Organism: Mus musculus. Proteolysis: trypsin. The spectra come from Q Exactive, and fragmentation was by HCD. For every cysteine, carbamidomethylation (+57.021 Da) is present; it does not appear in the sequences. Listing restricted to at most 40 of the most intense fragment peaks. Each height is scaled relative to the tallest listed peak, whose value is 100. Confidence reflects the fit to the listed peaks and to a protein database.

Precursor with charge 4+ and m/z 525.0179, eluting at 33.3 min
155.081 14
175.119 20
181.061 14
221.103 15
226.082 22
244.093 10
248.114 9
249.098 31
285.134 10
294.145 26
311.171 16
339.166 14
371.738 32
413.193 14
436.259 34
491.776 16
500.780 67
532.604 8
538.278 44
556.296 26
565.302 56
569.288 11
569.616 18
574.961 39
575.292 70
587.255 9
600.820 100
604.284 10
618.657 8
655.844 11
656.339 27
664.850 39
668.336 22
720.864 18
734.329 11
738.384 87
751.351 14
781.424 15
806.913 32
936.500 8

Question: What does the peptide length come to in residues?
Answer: Number of residues: 17.

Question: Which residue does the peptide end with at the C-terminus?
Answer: It is arginine (R).

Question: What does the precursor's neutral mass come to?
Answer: Neutral mass = 4 × (m/z − 1.00728) = 2096.042 Da.

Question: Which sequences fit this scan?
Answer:
#1 ENIQHFQAEEEANLLRR [0.99]

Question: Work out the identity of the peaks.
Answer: 175.119 -> y1, 226.082 -> b2-H2O, 244.093 -> b2, 285.134 -> internal HF, 339.166 -> b3-H2O, 371.738 -> y6^2, 413.193 -> internal QHF, 436.259 -> y7^2, 491.776 -> y8-H2O^2, 500.780 -> y8^2, 538.278 -> y13^3, 556.296 -> y9-H2O^2, 565.302 -> y9^2, 600.820 -> y10^2, 604.284 -> b5-H2O, 618.657 -> y15^3, 655.844 -> y11-H2O^2, 656.339 -> y11-NH3^2, 664.850 -> y11^2, 738.384 -> y12^2, 751.351 -> b6-H2O, 806.913 -> y13^2

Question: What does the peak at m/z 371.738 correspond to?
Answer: The ion y6^2 accounts for m/z 371.738: the last 6 residues (ANLLRR), charge 2+.

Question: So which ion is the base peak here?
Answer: m/z 600.820 corresponds to y10^2, i.e. the last 10 residues (AEEEANLLRR), charge 2+.

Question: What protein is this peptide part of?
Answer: Serine/threonine-protein kinase TAO1 (Taok1, Q5F2E8), residues 590 to 606.

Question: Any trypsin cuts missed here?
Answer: Total missed: 1 (after R16).